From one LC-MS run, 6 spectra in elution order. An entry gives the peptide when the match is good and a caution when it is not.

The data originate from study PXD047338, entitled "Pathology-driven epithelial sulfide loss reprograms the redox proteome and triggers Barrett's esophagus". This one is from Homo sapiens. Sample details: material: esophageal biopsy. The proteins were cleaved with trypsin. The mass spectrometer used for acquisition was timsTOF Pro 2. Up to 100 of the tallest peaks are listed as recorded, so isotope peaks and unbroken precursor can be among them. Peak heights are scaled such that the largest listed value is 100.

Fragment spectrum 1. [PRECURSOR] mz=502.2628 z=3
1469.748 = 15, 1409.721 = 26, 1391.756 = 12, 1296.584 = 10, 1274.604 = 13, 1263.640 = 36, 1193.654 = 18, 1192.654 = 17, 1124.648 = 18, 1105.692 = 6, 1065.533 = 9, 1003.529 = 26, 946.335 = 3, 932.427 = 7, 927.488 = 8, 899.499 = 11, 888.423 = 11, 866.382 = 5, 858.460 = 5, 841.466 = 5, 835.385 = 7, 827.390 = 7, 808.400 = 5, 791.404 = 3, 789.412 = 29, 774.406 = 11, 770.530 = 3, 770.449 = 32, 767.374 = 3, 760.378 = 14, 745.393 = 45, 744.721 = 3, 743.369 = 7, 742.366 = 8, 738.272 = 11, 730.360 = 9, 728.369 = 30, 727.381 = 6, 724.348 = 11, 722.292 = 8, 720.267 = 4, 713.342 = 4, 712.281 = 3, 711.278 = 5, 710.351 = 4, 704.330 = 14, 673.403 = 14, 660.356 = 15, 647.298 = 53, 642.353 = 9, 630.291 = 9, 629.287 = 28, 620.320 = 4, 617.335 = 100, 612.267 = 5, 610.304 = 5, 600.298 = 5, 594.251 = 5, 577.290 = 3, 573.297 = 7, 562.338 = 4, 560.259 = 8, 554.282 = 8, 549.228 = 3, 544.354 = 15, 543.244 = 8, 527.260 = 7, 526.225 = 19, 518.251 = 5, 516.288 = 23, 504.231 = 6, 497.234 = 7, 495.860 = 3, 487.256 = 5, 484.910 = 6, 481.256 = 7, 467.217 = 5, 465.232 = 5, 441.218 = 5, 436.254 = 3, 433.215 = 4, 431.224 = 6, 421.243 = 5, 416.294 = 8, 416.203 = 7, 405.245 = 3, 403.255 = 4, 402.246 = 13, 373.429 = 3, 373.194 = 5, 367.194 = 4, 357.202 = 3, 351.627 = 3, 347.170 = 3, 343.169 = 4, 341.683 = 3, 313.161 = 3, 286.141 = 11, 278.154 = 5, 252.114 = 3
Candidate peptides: not identified

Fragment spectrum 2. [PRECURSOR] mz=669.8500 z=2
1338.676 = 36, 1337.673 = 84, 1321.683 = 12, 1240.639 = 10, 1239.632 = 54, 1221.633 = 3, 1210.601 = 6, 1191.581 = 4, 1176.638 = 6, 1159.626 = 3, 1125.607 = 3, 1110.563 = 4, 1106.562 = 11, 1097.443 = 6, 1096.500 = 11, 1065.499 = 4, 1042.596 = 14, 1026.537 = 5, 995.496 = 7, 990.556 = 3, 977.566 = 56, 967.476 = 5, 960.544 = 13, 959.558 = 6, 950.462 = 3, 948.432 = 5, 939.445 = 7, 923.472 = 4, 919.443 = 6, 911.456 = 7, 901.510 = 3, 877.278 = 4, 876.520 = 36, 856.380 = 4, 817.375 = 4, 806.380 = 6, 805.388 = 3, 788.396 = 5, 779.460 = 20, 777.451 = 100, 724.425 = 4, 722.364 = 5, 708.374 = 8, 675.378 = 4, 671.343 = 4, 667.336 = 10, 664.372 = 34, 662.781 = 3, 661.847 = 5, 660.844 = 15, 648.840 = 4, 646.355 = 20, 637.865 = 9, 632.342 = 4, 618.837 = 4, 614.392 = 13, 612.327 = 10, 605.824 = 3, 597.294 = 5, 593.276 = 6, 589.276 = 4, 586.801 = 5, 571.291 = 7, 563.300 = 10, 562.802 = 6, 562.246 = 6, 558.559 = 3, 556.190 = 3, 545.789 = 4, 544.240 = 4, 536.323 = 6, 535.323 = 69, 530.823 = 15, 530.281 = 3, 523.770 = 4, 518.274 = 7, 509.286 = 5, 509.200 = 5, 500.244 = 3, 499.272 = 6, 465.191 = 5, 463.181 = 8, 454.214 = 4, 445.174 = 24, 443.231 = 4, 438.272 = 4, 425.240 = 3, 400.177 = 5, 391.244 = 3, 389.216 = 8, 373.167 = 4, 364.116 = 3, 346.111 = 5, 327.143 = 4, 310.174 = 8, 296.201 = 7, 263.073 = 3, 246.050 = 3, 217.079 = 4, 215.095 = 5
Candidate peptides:
1. VDM[+15.9949]TVIEPYKK (0.99)
Peak identities: y6 at 777.451, y4 at 535.323, y8 at 977.566, y10 at 1239.632, y7 at 876.520, y5 at 664.372, b4-H2O at 445.174, y5-H2O at 646.355, precursor-H2O²⁺ at 660.844, y8-NH3 at 960.544, y10 isotope at 1240.639, b4 at 463.181, int(PYK) at 389.216, y9²⁺ at 562.802, y8-H2O at 959.558, b5 at 562.246, y4 isotope at 536.323, b5-H2O at 544.240, y3 at 438.272, y10-H2O at 1221.633, int(DM[+15.9949]T) at 364.116

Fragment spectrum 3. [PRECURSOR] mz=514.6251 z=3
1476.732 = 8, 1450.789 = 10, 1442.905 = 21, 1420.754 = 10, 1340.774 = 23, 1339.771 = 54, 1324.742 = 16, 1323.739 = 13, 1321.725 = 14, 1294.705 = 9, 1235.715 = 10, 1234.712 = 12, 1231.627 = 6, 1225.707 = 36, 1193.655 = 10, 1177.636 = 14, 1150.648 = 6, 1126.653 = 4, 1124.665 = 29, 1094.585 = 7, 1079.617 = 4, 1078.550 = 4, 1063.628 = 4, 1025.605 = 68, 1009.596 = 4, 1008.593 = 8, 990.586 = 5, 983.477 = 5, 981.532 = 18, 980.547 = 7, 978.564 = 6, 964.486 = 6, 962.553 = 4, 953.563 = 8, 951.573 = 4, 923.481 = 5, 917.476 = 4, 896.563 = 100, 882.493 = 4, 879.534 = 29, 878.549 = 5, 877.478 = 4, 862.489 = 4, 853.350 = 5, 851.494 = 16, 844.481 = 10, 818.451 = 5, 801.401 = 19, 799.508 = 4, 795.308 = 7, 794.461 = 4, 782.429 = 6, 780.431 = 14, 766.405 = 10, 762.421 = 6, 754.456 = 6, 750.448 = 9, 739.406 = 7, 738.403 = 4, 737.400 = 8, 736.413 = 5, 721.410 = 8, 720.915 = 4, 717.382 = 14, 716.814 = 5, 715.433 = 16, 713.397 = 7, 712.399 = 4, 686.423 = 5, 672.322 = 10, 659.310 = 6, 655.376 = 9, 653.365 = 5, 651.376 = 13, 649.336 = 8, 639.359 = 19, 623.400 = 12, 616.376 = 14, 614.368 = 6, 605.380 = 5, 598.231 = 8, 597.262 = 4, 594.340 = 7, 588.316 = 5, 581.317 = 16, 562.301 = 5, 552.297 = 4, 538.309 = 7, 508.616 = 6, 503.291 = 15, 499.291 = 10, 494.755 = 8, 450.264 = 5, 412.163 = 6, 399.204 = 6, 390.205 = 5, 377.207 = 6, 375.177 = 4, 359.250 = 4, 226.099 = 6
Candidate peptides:
1. TTNTVEPLRGNLVK (0.99)
Peak identities: y8 at 896.563, y9 at 1025.605, y12 at 1339.771, y11 at 1225.707, y10 at 1124.665, y8-NH3 at 879.534, y12 isotope at 1340.774, y12-H2O at 1321.725, y9-NH3 at 1008.593, int(PLRGN) at 538.309, precursor-H2O³⁺ at 508.616, y6 at 686.423, y13-NH3²⁺ at 712.399, y7 at 799.508, y9-NH3 isotope at 1009.596, y13²⁺ at 720.915

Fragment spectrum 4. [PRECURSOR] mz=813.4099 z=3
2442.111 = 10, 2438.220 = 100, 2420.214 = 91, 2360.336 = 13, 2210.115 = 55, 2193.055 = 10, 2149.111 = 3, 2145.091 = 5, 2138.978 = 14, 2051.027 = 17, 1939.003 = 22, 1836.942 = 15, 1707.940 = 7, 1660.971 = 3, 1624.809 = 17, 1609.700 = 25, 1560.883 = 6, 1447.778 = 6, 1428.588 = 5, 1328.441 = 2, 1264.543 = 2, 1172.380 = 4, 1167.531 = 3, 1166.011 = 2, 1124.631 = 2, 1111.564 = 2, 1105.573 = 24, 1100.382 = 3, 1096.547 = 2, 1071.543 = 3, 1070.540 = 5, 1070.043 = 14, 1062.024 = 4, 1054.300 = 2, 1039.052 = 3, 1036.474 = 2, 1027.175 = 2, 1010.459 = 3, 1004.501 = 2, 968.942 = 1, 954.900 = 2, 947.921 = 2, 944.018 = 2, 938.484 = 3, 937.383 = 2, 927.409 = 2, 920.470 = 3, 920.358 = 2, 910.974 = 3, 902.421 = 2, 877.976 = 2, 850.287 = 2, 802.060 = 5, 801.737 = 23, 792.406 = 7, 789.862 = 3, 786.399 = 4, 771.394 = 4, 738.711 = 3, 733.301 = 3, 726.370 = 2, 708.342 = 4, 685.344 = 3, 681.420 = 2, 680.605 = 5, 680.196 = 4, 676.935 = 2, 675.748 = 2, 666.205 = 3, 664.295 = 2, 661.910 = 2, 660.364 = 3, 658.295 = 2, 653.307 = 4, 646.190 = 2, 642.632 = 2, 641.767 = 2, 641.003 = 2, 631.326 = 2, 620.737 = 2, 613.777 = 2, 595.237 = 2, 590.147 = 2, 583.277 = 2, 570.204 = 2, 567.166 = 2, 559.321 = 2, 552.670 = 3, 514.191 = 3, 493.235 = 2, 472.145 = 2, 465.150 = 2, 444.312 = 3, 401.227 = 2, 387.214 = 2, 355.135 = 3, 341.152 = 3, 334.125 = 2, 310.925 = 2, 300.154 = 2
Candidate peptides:
1. EVASNTEM[+15.9949]IQTSKTEITDLRR (0.90)
Peak identities: precursor at 2438.220, y19 at 2210.115, y19²⁺ at 1105.573, y15 at 1836.942, y18²⁺ at 1070.043, y19-NH3 at 2193.055, y14 at 1707.940, y12 at 1447.778, y13 at 1560.883, y18²⁺ isotope at 1070.540, y11²⁺ at 660.364, y3 at 444.312, y4 at 559.321, y19-H2O²⁺ at 1096.547, b3 at 300.154

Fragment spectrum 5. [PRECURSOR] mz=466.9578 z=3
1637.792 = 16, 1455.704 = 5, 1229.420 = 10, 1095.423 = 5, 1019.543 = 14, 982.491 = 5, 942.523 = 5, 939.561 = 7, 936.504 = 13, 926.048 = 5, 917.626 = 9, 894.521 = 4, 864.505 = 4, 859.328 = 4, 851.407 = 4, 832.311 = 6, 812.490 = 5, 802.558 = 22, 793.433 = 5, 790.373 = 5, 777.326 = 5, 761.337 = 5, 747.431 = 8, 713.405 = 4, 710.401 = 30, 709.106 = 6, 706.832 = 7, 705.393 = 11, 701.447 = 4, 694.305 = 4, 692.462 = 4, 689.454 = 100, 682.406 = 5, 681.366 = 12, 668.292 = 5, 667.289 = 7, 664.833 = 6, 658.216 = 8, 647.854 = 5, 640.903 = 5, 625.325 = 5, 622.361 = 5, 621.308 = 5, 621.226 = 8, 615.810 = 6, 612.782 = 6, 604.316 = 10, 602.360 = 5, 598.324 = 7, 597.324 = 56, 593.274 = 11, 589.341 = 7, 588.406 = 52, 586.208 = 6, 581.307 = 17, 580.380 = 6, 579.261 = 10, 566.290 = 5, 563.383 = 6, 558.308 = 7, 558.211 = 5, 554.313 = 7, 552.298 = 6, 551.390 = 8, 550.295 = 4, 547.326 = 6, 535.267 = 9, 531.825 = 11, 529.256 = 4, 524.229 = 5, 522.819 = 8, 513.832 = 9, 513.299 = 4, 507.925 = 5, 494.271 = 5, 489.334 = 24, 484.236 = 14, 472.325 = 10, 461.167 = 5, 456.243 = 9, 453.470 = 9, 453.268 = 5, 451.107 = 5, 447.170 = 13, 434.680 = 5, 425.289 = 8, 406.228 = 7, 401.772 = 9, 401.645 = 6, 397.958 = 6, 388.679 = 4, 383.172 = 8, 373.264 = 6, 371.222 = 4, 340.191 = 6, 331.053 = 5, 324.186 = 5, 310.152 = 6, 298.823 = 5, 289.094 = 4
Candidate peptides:
1. KEPEIITVTLKK (0.90)
Peak identities: y6 at 689.454, b5 at 597.324, y5 at 588.406, b6 at 710.401, y4 at 489.334, b4 at 484.236, a4 at 456.243, y9-H2O²⁺ at 513.832, y7²⁺ at 401.772, b7²⁺ at 406.228, b5 isotope at 598.324, b10-NH3²⁺ at 554.313, a6 at 682.406, int(PEII) at 453.268, b7-H2O at 793.433

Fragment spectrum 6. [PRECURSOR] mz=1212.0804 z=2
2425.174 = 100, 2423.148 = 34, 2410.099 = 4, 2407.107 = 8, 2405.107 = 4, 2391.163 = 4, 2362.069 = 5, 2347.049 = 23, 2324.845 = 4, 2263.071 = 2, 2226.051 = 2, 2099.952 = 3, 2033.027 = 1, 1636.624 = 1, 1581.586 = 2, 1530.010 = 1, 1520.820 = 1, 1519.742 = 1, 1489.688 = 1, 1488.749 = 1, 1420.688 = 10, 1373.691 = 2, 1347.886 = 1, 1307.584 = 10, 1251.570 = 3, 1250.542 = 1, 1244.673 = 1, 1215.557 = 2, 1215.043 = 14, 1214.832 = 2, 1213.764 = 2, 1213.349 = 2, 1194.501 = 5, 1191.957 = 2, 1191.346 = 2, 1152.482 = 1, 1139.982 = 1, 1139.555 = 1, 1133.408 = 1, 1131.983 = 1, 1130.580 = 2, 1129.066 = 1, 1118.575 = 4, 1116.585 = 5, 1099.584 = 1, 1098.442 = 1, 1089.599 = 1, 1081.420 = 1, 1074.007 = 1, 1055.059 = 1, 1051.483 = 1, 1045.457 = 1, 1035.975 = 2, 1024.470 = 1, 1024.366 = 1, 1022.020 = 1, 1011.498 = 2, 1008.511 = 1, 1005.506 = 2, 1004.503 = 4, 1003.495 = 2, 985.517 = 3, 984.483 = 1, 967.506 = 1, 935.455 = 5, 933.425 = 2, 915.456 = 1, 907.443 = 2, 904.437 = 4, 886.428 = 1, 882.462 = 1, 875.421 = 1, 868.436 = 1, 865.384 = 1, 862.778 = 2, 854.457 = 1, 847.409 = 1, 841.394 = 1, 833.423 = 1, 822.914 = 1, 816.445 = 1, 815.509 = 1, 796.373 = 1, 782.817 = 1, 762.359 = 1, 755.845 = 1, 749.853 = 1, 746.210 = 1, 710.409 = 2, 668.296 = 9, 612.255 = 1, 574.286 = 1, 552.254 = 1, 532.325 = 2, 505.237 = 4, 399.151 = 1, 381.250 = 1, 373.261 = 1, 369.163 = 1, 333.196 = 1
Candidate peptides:
1. AVYVVDDAAVLGAEDPAVYGDSAR (0.90)
Peak identities: y13 at 1307.584, y14 at 1420.688, y6 at 668.296, b11 at 1116.585, y9 at 935.455, y5 at 505.237, b9 at 904.437, b10-H2O at 985.517, b10 at 1003.495, b14 at 1373.691, y15 at 1519.742, y12 at 1250.542, b7 at 762.359, b9-H2O at 886.428